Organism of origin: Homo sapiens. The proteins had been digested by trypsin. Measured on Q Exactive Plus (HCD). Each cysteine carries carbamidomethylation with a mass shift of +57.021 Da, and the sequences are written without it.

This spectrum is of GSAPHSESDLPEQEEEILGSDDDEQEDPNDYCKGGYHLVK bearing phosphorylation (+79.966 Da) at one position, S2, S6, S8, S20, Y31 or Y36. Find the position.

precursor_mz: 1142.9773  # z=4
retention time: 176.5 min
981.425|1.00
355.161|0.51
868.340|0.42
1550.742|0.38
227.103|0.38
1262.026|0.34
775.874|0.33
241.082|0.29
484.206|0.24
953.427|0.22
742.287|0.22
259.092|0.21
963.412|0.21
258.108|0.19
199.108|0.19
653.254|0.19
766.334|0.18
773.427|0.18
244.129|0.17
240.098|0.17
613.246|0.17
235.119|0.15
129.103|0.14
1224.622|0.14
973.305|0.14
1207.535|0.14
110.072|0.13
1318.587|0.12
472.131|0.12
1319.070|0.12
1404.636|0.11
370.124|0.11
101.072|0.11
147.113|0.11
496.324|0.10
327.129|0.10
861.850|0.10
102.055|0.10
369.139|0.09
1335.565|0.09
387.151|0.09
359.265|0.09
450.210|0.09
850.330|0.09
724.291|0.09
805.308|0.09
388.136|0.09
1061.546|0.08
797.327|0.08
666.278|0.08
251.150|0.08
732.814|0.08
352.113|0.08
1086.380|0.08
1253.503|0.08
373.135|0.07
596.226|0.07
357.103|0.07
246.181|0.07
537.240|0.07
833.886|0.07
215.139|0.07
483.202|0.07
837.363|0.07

Site = S20; peptide = GSAPHSESDLPEQEEEILGS[Phospho]DDDEQEDPNDYCKGGYHLVK. The assignment to S20 agrees with y13++ at 775.874, y10 at 1224.622 and y13 at 1550.742, while the assignment to Y31 does not. The evidence from b9 at 868.340, b10 at 981.425 and b12 at 1207.535 fits S20 and not S8. Localization to S20 is in line with b9 at 868.340, b10 at 981.425 and b12 at 1207.535; localization to S6 is not.

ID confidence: 0.99
Annotation: 981.43 -> b10, 355.16 -> internal-PEQ, 868.34 -> b9, 1550.74 -> y13, 227.10 -> internal-PE, 1262.03 -> y22-H3PO4++, 775.87 -> y13++, 241.08 -> internal-EE-H2O, 484.21 -> internal-PEQE, 953.43 -> y16-NH3++, 742.29 -> internal-PEQEEE, 259.09 -> internal-EE, 963.41 -> b10-H2O, 258.11 -> internal-EQ, 199.11 -> internal-PE-CO, 653.25 -> internal-PHSESD, 773.43 -> y7, 240.10 -> internal-EQ-H2O, 613.25 -> internal-PEQEE, 235.12 -> internal-PH, 129.10 -> y1-H2O, 1224.62 -> y10, 1207.54 -> b12, 110.07 -> H immonium, 370.12 -> internal-EEE-H2O, 101.07 -> Q immonium, 147.11 -> y1, 496.32 -> y4, 327.13 -> internal-DPN, 861.85 -> b16++, 102.06 -> E immonium, 369.14 -> internal-EQE-H2O, 1335.57 -> b13, 387.15 -> internal-EQE, 359.27 -> y3, 450.21 -> b5, 850.33 -> b9-H2O, 724.29 -> b14-NH3++, 388.14 -> internal-EEE, 1061.55 -> y9, 797.33 -> b15++, 666.28 -> b7, 251.15 -> internal-HL, 732.81 -> b14++, 373.14 -> internal-DEQ, 246.18 -> y2, 537.24 -> b6